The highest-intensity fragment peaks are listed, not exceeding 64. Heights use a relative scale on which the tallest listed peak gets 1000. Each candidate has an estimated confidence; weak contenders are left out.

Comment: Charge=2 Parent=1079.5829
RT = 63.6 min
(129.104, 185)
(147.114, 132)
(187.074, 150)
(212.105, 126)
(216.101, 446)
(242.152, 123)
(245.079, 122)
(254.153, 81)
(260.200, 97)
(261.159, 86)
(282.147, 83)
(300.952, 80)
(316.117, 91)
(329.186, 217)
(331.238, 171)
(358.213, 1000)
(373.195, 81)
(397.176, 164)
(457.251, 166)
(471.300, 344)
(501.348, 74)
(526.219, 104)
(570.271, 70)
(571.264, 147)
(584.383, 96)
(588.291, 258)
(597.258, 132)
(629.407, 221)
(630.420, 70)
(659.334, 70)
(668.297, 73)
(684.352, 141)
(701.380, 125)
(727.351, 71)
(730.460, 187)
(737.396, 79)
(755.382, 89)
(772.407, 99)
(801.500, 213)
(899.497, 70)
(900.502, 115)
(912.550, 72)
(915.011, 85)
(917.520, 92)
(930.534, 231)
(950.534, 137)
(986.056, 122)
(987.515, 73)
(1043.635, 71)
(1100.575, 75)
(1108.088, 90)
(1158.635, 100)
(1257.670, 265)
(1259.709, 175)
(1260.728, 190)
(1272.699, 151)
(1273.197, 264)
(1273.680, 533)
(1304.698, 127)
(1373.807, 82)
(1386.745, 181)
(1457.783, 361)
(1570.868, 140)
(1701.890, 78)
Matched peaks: 147.114 y1, 261.159 y2, 358.213 y3, 471.300 y4, 584.383 y5, 1158.635 y10, 1386.745 y12, 1457.783 y13, 1570.868 y14, 216.101 b2, 329.186 b3, 588.291 b5, 772.407 b7, 129.104 y1-H2O, 570.271 b5-H2O, 571.264 b5-NH3, 684.352 b6-NH3, 755.382 b7-NH3, 373.195 int. IQM
Match: TNIQMIALDMDNTLLLPNK (0.99)
PTMs: none | Theoretical neutral mass: 2157.1174 Da | Bond coverage: 11 of 18 | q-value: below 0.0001 | Observed mass: 2157.151 Da | Order taken from the database: T1-N2, Q4-M5, L8-D9, M10-L14

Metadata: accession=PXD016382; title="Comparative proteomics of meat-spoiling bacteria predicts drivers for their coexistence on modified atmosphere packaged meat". Recorded for this sample: material: bacterial cells; medium: meat simulation medium; time: exponential growth phase. Peptides were produced with trypsin as the protease. These are HCD spectra acquired on Q Exactive HF-X.